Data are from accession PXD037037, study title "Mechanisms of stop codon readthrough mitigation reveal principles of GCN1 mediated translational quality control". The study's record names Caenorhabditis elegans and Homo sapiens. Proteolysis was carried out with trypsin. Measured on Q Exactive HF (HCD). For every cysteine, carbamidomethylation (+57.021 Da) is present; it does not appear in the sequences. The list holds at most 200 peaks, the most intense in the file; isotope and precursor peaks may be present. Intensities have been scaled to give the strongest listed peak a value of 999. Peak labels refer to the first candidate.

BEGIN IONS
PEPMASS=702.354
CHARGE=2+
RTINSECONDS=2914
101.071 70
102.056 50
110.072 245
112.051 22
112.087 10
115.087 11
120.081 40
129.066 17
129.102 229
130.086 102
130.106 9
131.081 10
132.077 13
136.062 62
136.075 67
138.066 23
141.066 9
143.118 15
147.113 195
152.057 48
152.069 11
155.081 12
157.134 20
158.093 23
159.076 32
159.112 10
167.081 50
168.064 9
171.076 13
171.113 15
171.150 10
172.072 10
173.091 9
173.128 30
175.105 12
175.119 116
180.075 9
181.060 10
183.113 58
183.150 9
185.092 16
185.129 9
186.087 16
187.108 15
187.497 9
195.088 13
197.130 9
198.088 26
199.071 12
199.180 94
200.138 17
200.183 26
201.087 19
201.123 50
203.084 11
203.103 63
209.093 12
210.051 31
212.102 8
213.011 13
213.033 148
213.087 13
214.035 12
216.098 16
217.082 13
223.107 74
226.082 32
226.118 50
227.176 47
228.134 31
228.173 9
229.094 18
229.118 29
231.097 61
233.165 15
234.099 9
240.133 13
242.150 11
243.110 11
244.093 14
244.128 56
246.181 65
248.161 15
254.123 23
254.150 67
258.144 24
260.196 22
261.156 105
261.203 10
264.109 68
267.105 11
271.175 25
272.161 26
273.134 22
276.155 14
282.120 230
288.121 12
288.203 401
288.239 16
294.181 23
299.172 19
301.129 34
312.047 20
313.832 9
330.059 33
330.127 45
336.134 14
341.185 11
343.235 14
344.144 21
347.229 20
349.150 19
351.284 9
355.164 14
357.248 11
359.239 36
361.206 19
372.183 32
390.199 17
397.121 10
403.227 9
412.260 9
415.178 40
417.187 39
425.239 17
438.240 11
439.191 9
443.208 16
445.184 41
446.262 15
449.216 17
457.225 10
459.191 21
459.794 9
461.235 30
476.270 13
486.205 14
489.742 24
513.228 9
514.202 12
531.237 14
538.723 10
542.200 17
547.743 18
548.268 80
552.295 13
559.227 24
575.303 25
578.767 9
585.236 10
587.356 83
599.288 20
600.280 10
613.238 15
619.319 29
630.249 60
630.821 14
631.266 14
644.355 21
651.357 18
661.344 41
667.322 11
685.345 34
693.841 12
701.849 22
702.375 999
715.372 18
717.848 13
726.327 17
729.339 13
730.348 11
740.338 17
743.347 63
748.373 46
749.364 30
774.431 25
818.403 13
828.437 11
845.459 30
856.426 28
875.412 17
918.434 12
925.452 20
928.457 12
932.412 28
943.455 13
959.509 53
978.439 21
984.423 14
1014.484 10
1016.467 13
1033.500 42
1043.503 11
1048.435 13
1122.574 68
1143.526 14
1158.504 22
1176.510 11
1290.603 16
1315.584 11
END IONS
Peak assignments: 147.113 (y1+) | 261.156 (y2+) | 390.199 (y3+) | 461.235 (y4+) | 548.268 (y5+) | 661.344 (y6+) | 774.431 (y7+) | 959.509 (y9+) | 1122.574 (y10+) | 282.120 (b3+) | 445.184 (b4+) | 559.227 (b5+) | 743.347 (b7+) | 372.183 (b7++) | 856.426 (b8+) | 943.455 (b9+) | 1143.526 (b11+) | 129.102 (y1-H2O+) | 130.086 (y1-NH3+) | 244.128 (y2-NH3+) | 531.237 (y5-NH3+) | 828.437 (y8-NH3+) | 264.109 (b3-H2O+) | 542.200 (b5-NH3+) | 613.238 (b6-NH3+) | 726.327 (b7-NH3+) | 925.452 (b9-H2O+) | 254.123 (a3+) | 417.187 (a4+) | 693.841 (precursor-NH3++) | 254.150 (LSA-H2O internal) | 272.161 (LSA internal) | 288.121 (SAE internal) | 299.172 (NAL internal) | 349.150 (YNA internal) | 102.056 (Imm-E) | 110.072 (Imm-H) | 136.075 (Imm-Y) | 130.106 (y1-H2O+ isotope)
Candidate peptides:
* SGHYNALLSAENK - firm, 99%
Modified residues: none; Explained intensity: 31%; Cleavages seen: 10 of 12; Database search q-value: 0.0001; Protein match: Staphylococcal nuclease domain-containing protein 1 (tsn-1, Q19328); Species: Caenorhabditis elegans; Precursor neutral mass: 1402.693 Da; Residues the ladder does not order: S1-H3